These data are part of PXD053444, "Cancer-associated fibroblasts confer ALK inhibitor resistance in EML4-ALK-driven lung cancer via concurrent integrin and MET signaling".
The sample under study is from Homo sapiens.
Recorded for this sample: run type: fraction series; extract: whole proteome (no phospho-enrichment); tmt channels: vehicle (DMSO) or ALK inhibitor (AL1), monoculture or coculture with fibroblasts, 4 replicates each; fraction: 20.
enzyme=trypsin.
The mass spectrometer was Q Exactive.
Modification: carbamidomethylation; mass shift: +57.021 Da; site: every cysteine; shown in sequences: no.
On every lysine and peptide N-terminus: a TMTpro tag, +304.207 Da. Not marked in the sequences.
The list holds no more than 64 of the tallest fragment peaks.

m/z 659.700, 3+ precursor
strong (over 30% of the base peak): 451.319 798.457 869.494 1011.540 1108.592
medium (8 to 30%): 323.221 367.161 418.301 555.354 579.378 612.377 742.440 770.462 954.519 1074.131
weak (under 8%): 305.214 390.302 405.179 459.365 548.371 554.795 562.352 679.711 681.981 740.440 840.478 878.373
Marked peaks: 451.319: y1, 579.378: y2, 742.440: y3, 954.519: y5, 1011.540: y6, 1108.592: y7, 554.795: y7^2+, 418.301: b1, 555.354: b2, 612.377: b3, 798.457: b4, 869.494: b5, 562.352: y2-17, 390.302: a1, 770.462: a4, 367.161: internal-PGPD, 305.214: tag ion
Top hit: LHGWAPGPDYQK, almost certain
Share of listed intensity explained: 87% | Backbone bonds with an ion: 10 of 11 | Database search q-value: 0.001 | Protein: Protein PRRC2B (PRRC2B, Q5JSZ5)